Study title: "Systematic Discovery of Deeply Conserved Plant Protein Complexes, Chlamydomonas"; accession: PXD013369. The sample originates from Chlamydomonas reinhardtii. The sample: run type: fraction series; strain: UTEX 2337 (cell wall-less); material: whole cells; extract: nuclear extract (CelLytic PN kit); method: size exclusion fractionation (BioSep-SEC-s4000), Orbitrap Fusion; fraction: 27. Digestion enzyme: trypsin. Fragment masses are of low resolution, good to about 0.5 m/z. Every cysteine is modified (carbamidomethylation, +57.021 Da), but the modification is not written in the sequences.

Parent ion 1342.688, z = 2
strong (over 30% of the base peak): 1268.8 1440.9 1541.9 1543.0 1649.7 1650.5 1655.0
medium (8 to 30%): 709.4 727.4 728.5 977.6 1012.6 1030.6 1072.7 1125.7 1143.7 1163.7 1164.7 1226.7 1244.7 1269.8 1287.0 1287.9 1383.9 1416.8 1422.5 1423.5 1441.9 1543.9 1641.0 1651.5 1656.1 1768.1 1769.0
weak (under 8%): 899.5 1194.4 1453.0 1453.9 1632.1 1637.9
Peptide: IELETDDTLITGDPVETSLALDVPK
Conf.: fairly confident, 90%
Next best: none found
Chemical formula: C117H194N26O45; Calculated monoisotopic mass: 2683.3691 Da; Matched intensity: 62%; Backbone bonds with an ion: 7 of 24; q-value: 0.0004; Protein match: Peptidase M11 gametolysin domain-containing protein (CHLRE_03g144564v5, A8J363); Residues: 116-140
Labelled peaks: b8-18 = 899.5, b9-18 = 1012.6, b9 = 1030.6, y10 = 1072.7, b10-18 = 1125.7, b10 = 1143.7, b11-18 = 1226.7, b11 = 1244.7, y12 = 1268.8, y12 M+1 = 1269.8, y13 = 1383.9, b13 = 1416.8, y14 = 1440.9, y14 M+1 = 1441.9, y15 = 1541.9, y15 M+1 = 1543.0, y16-17 = 1637.9, y16 = 1655.0, y16 M+1 = 1656.1, y17 = 1768.1, y17 M+1 = 1769.0